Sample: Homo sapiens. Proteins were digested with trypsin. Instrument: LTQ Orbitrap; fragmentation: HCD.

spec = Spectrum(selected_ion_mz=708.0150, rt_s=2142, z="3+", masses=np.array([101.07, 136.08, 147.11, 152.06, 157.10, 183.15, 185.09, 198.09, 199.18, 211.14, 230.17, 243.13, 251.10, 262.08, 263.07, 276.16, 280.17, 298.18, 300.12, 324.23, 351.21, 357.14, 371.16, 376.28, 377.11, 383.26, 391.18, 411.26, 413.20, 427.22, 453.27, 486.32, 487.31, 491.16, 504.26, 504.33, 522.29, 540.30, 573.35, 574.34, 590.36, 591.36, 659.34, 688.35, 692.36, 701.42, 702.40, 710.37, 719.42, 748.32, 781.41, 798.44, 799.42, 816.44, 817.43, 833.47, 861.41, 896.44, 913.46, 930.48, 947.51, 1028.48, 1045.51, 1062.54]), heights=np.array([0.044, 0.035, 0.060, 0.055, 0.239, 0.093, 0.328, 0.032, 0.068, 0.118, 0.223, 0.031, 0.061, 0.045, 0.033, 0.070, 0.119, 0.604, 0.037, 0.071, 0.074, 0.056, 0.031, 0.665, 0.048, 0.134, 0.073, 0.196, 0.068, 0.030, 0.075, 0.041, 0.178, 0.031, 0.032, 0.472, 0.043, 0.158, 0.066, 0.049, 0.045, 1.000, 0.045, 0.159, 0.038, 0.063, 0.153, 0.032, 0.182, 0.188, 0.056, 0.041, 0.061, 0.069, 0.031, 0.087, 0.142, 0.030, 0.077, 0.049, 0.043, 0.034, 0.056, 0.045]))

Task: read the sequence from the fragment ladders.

The 3+ precursor at m/z 708.0150 corresponds to a neutral mass of 2121.023 Da.

y series, read from the C-terminus, beginning at water plus a proton (19.018):
y1 376.28: +357.26 = K(+229.16)
y2 504.33: +128.05 = Q
y3 591.36: +87.03 = S
y4 719.42: +128.06 = Q
y5 833.47: +114.05 = N
y6 947.51: +114.04 = N
y7 1062.54: +115.03 = D
Mass difference, last y ion to MH+: 1059.49 = a stretch that the mass alone does not identify

In the b series, reading runs from the N-terminus and begins at a proton (1.007):
b2 185.09: +184.08 = possibly P + S
b3 298.18: +113.09 = L/I
b4 411.26: +113.08 = L/I
b5 540.30: +129.04 = E
b(n) 799.42: +259.12 = a stretch that the mass alone does not identify
b(n) 913.46: +114.04 = N

b 913.46 plus y 1062.54 differs from the neutral mass plus two protons by 147.04 = M(+15.99)

Combined: (184.08 Da)LLE(259.12 Da)NM[+15.9949]DNNQSQK[+229.1629]. These steps give only the mass of each gap. Leu and Ile weigh the same, so both are written L.

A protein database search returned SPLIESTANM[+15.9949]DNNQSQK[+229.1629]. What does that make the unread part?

184.08 = SP (calculated 184.085)
259.12 = STA (calculated 259.117)
Calculated mass 2121.021 Da; observed 2121.023 Da.

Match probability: 0.99
Peak labels:
* 591.36 = y3
* 376.28 = y1
* 298.18 = b3
* 504.33 = y2
* 185.09 = b2
* 157.10 = a2
* 230.17 = cleaved tag
* 411.26 = b4
* 719.42 = y4
* 487.31 = y2-NH3
* 540.30 = b5
* 702.40 = y4-NH3
* 383.26 = a4
* 280.17 = b3-H2O
* 211.14 = int PL
* 183.15 = int PL-CO
* 833.47 = y5
* 913.46 = b9
* 453.27 = int PLIE
* 351.21 = y4-H2O++
* 324.23 = int PLI
* 816.44 = y5-NH3
* 573.35 = y3-H2O
* 701.42 = y4-H2O
* 799.42 = b8
* 1045.51 = y7-NH3
* 781.41 = b8-H2O
* 574.34 = y3-NH3
* 930.48 = y6-NH3
* 377.11 = int NM[+15.9949]D
* 262.08 = int NM[+15.9949]
* 1062.54 = y7
* 101.07 = imm. Q
* 947.51 = y6
* 522.29 = b5-H2O
* 486.32 = y2-H2O
* 263.07 = int M[+15.9949]D
* 710.37 = b7-H2O
* 491.16 = int NM[+15.9949]DN
* 243.13 = int IE
* 896.44 = b9-NH3